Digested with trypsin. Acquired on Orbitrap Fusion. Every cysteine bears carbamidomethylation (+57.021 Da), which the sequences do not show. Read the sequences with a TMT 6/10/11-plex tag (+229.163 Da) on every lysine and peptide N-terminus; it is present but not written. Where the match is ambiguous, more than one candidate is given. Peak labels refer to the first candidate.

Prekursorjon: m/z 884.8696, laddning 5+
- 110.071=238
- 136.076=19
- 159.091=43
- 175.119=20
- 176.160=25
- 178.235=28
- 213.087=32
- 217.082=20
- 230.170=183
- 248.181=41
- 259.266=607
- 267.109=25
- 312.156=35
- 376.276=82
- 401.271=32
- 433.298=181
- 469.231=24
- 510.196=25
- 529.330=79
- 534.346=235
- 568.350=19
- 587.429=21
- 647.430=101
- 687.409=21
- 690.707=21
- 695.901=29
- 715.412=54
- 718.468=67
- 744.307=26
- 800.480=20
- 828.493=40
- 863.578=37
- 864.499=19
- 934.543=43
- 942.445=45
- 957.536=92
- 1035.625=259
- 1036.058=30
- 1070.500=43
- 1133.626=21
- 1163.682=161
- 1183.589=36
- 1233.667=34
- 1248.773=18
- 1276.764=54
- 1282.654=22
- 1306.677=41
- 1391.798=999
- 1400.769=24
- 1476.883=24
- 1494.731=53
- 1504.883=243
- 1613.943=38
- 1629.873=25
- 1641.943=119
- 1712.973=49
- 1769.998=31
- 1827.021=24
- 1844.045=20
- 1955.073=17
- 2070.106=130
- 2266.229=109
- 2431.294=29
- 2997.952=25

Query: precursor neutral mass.
M = (m/z − 1.00728) × 5 = 4419.312 Da.

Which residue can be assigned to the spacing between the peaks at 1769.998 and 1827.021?
The gap equals 57.023 and corresponds to glycine (G), which has a residue mass of 57.021.

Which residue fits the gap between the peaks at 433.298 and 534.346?
Taking the difference yields 101.048, in agreement with threonine (T), residue mass 101.048.

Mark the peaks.
110.071 = immonium H, 136.076 = immonium Y, 217.082 = internal-SE, 230.170 = cleaved tag, 267.109 = internal-HE, 376.276 = y1, 433.298 = y2, 510.196 = internal-HENE, 534.346 = y3, 587.429 = b1, 647.430 = y4, 690.707 = b15(3+), 718.468 = y5, 744.307 = internal-PHHENE, 863.578 = b3, 934.543 = y7, 1035.625 = b5, 1163.682 = b6, 1248.773 = a7, 1276.764 = b7, 1391.798 = b8, 1476.883 = a9, 1504.883 = b9, 1613.943 = a10, 1641.943 = b10, 1712.973 = b11, 1769.998 = b12, 1827.021 = b13, 1955.073 = b14, 2070.106 = b15, 2266.229 = b17-H2O, 2431.294 = b18

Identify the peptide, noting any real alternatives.
KYLGDQIDIHAGGQDLTFPHHENEIAQSEALTGK (confidence 0.99)

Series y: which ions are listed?
y1, y2, y3, y4, y5 and y7.